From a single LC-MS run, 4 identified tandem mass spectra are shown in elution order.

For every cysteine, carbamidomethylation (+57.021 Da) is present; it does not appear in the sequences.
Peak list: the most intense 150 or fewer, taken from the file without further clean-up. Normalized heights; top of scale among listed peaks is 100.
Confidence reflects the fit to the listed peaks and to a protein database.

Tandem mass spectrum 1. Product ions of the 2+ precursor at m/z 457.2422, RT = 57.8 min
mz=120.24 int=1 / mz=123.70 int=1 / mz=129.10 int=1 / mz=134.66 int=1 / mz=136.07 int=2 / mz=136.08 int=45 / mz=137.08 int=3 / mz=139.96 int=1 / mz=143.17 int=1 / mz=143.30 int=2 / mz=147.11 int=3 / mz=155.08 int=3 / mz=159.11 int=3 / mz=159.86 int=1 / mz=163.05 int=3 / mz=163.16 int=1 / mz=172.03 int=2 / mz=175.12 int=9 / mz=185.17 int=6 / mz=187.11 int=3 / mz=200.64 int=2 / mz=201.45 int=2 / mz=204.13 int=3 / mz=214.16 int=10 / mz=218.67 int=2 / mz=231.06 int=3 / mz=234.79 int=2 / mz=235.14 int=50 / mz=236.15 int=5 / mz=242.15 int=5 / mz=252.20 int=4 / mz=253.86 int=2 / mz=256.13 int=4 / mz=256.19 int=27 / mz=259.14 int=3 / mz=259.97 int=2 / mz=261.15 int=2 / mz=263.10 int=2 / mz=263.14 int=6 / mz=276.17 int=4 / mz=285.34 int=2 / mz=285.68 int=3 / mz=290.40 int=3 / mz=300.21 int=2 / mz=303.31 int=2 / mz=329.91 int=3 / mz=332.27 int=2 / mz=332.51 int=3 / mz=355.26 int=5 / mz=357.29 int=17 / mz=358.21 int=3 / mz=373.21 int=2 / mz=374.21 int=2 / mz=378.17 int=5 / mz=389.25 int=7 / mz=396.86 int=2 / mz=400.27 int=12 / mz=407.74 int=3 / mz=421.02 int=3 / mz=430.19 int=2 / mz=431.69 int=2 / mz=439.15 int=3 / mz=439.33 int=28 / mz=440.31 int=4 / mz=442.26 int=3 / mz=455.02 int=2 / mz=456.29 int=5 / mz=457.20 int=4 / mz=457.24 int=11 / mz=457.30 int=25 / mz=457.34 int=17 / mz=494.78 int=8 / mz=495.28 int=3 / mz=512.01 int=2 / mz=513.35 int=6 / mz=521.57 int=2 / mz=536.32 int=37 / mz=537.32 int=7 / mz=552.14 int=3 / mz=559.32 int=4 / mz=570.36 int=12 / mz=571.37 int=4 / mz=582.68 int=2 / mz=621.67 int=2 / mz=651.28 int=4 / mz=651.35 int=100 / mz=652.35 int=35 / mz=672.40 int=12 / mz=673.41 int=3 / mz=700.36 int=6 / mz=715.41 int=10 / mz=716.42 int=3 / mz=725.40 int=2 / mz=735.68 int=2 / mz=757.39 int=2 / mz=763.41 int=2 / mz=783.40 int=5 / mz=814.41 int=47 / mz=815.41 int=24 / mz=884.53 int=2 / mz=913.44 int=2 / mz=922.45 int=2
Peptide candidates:
#1 VYDFLTR | 99%
Calculated monoisotopic mass: 912.4705 Da
Mass error: -0.7 ppm
Intensity explained: 51%
Order not shown by the fragments: none
Identified fragments: Imm-Y = 136.08, Imm-Y isotope = 137.08, y1 = 175.12, a2 = 235.14, a2 isotope = 236.15, y2-NH3 = 259.14, int(DF) = 263.10, b2 = 263.14, y2 = 276.17, b3 = 378.17, y3 = 389.25, precursor(2+) = 457.24, y4 = 536.32, y4 isotope = 537.32, y5 = 651.35, y5 isotope = 652.35, y6 = 814.41, y6 isotope = 815.41

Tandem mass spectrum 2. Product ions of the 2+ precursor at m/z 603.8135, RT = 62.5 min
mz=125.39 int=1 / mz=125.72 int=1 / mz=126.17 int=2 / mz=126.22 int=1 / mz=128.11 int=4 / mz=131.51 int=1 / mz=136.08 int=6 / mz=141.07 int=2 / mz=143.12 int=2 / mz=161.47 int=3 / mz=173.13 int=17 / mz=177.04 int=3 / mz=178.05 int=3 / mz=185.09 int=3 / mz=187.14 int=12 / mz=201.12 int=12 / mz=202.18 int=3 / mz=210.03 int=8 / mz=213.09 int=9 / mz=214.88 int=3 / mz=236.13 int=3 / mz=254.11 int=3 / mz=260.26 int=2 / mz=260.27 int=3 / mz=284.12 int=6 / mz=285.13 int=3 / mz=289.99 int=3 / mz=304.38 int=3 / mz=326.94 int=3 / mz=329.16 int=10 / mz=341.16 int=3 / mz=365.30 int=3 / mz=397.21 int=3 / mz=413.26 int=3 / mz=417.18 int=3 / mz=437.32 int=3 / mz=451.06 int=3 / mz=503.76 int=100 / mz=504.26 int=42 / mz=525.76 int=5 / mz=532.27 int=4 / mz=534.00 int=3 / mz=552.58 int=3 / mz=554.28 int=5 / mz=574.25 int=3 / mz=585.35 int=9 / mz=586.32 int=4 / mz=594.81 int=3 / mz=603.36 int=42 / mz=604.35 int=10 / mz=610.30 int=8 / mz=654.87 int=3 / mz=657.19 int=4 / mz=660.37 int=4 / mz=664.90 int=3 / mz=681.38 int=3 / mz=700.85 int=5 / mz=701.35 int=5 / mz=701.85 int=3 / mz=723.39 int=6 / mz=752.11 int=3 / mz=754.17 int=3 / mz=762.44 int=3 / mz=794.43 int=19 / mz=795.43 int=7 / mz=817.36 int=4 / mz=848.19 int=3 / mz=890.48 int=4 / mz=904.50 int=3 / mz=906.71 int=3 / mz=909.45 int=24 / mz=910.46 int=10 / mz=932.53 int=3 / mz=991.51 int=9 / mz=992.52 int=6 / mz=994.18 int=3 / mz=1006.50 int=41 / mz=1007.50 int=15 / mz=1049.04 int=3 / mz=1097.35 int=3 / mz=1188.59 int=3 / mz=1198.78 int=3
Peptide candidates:
#1 VTPDAINFMAK | 99%
Calculated monoisotopic mass: 1205.6114 Da
Mass error: +0.8 ppm
Intensity explained: 55%
Order not shown by the fragments: N7-K11
Identified fragments: a2 = 173.13, int(PD-CO) = 185.09, b2 = 201.12, int(PD) = 213.09, int(PDA) = 284.12, int(PDAI) = 397.21, y9(2+) = 503.76, y9(2+) isotope = 504.26, y10(2+) = 554.28, precursor-H2O(2+) = 594.81, y5 = 610.30, y6 = 723.39, y7 = 794.43, y7 isotope = 795.43, y8 = 909.45, y8 isotope = 910.46, y9 = 1006.50, y9 isotope = 1007.50

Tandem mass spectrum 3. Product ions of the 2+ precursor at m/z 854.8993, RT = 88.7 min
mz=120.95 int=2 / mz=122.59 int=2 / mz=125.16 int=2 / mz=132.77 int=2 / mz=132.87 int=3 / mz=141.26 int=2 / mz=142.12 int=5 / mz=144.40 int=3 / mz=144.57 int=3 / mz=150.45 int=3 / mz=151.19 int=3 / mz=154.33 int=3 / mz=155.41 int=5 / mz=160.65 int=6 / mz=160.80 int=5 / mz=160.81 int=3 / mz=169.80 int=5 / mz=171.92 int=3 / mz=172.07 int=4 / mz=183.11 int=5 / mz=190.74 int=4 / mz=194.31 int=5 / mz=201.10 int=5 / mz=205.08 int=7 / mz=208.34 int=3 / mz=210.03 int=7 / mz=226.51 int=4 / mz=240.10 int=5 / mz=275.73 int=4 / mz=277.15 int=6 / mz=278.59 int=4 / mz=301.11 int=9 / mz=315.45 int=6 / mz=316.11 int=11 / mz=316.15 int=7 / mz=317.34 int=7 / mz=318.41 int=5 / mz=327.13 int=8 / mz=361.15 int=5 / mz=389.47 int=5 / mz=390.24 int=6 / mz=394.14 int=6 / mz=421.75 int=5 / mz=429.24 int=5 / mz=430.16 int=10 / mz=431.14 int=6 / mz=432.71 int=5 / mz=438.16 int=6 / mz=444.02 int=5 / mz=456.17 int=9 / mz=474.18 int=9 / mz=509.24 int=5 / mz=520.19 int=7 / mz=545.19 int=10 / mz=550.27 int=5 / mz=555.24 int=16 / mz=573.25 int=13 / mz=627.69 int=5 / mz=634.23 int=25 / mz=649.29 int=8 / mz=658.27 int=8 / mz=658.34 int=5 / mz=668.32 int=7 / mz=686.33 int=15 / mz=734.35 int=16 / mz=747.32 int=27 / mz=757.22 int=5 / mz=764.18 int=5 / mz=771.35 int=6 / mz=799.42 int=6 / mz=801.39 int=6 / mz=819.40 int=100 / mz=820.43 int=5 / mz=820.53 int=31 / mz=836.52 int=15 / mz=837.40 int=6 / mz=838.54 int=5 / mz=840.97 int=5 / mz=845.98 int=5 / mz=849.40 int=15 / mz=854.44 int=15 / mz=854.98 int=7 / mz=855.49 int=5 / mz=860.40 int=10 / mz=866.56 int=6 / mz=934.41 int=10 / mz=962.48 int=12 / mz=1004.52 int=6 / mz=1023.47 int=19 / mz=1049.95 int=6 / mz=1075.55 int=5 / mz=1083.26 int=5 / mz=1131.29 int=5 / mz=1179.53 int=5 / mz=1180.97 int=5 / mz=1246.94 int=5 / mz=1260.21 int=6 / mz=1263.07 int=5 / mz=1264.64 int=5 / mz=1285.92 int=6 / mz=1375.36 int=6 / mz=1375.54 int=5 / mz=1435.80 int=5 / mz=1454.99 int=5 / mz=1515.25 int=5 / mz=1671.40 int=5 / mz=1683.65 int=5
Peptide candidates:
#1 EQSEVIYLLNGEEDA | 99%
Calculated monoisotopic mass: 1707.7839 Da
Mass error: +0.1 ppm
Intensity explained: 32%
Order not shown by the fragments: E1-E4, G11-E13, D14-A15
Identified fragments: y2 = 205.08, b2-H2O = 240.10, int(NGE) = 301.11, y3-H2O = 316.11, int(SEV) = 316.15, b3-H2O = 327.13, int(IYL) = 390.24, int(SEVI) = 429.24, int(NGEE) = 430.16, int(GEED) = 431.14, b4-H2O = 456.17, b4 = 474.18, y5 = 520.19, b5-H2O = 555.24, b5 = 573.25, y6 = 634.23, a6 = 658.34, b6-H2O = 668.32, b6 = 686.33, y7 = 747.32, b7 = 849.40, y8 = 860.40, b8 = 962.48, y9 = 1023.47

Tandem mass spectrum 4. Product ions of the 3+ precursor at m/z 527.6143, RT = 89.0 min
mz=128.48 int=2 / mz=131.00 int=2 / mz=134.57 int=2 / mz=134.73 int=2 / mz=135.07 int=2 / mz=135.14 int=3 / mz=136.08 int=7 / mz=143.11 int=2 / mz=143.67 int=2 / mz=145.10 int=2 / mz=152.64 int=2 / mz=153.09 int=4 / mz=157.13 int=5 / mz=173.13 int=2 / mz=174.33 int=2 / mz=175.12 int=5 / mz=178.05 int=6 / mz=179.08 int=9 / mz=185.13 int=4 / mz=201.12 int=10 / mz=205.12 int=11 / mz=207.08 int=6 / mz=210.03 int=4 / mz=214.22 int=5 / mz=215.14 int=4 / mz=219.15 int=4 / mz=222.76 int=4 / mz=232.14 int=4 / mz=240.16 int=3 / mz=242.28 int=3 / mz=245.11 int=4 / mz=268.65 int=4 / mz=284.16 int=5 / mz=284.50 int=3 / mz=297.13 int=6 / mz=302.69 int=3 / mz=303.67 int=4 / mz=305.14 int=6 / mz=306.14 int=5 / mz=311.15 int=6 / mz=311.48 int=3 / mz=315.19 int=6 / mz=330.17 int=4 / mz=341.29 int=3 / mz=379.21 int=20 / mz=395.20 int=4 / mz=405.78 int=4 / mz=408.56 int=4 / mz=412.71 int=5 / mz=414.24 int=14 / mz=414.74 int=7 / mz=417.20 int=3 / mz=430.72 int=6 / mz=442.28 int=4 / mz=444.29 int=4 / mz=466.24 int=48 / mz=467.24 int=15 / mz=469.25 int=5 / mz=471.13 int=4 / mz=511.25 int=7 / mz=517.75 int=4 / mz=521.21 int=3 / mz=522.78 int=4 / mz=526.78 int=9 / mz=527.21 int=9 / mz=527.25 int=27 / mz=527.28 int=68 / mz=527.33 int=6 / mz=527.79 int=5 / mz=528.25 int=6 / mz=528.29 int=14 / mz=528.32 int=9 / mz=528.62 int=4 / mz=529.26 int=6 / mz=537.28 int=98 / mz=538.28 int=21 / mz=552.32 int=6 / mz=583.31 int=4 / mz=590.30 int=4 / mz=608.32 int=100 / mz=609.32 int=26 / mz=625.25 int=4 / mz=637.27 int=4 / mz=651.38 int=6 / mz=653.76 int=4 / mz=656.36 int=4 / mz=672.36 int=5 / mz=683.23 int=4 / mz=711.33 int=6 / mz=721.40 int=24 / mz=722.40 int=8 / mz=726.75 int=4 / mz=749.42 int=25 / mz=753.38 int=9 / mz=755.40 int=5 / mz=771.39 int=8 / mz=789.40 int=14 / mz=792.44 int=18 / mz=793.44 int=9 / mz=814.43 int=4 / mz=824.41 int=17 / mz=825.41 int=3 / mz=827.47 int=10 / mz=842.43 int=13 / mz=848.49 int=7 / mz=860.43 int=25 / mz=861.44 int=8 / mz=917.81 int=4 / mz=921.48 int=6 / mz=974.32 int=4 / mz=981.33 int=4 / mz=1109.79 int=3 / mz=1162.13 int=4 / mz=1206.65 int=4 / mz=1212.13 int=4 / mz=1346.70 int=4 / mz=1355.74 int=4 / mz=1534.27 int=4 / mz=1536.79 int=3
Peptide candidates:
#1 LSTASSLEALAASFGR | 99%
Calculated monoisotopic mass: 1579.8206 Da
Mass error: +0.3 ppm
Intensity explained: 49%
Order not shown by the fragments: L1-S2, T3-L7
Identified fragments: int(AL-CO) = 157.13, a2 = 173.13, y1 = 175.12, int(AL) = 185.13, b2 = 201.12, y2 = 232.14, b3-H2O = 284.16, int(ASF) = 306.14, int(SLE) = 330.17, y3 = 379.21, int(SSLE) = 417.20, y4 = 466.24, y4 isotope = 467.24, b6-H2O = 529.26, y5 = 537.28, y5 isotope = 538.28, y6-H2O = 590.30, y6 = 608.32, y6 isotope = 609.32, y7 = 721.40, y7 isotope = 722.40, b8-H2O = 771.39, b8 = 789.40, y8 = 792.44, y8 isotope = 793.44, b9-H2O = 842.43, b9 = 860.43, b9 isotope = 861.44, y9 = 921.48

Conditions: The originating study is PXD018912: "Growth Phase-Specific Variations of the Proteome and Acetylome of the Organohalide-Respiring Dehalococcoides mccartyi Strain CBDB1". The analysed material came from Dehalococcoides mccartyi CBDB1. The study examines how the proteome and the lysine acetylome of the organohalide-respiring bacterium Dehalococcoides mccartyi strain CBDB1 change across growth phases when it grows on 1,2,3-trichlorobenzene. Triplicate cultures were harvested in exponential and stationary phase. A second experiment also covered the inoculum and a control culture without electron acceptor, alongside transcript quantification of reductive dehalogenase genes. Urea lysis with freeze/thaw and sonication, DTT/IAA, trypsin digestion, C18 desalting; acetyl-lysine peptides enriched with PTMScan antibody beads; nanoLC C18 100 min gradient, Orbitrap Fusion or Q Exactive HF, HCD data-dependent acquisition. The sample was digested using trypsin.